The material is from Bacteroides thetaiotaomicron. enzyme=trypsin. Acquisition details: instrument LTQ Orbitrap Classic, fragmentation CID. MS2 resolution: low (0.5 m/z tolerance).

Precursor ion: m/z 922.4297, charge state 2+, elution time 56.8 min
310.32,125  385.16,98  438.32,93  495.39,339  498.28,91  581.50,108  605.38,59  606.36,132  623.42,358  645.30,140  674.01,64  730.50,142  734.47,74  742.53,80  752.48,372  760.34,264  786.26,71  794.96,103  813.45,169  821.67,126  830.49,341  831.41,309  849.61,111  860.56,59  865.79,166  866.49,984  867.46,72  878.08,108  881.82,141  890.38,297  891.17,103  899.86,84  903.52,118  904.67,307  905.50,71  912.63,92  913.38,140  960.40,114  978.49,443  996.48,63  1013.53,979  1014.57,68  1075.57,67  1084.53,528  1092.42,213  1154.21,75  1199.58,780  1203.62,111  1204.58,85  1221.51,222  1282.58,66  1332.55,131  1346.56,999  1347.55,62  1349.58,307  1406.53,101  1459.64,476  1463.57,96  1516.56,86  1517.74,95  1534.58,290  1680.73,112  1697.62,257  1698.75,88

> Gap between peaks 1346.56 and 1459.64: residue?
It works out to 113.08, which fits leucine or isoleucine (L/I) (residue mass 113.08).

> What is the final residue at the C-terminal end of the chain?
K, that is, lysine.

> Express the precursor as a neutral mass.
From (m/z − 1.00728) × 2 we get 1842.845 Da.

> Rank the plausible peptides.
LAAEIM(ox)DAFNEQGGAYK
Confidence: almost certain, 99%
Could also be: none close

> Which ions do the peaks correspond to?
310.32 = y(2), 438.32 = y(4), 495.39 = y(5), 623.42 = y(6), 752.48 = y(7), 866.49 = y(8), 1013.53 = y(9), 1084.53 = y(10), 1199.58 = y(11), 1346.56 = y(12), 674.01 = y(12)^2+, 1459.64 = y(13), 730.50 = y(13)^2+, 794.96 = y(14)^2+, 830.49 = y(15)^2+, 385.16 = b(4), 498.28 = b(5), 645.30 = b(6), 760.34 = b(7), 978.49 = b(9), 1092.42 = b(10), 1221.51 = b(11), 1349.58 = b(12), 1406.53 = b(13), 1463.57 = b(14), 1534.58 = b(15), 1697.62 = b(16), 605.38 = y(6)-H2O, 606.36 = y(6)-NH3, 734.47 = y(7)-H2O, 996.48 = y(9)-NH3, 813.45 = b(8)-H2O, 960.40 = b(9)-H2O, 1075.57 = b(10)-NH3, 1203.62 = b(11)-H2O, 1332.55 = b(12)-NH3, 1517.74 = b(15)-NH3, 1680.73 = b(16)-NH3, 913.38 = precursor-H2O^2+, 867.46 = y(8) 13C, 1014.57 = y(9) 13C, 1347.55 = y(12) 13C, 1698.75 = b(16) 13C

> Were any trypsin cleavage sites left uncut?
Zero missed sites.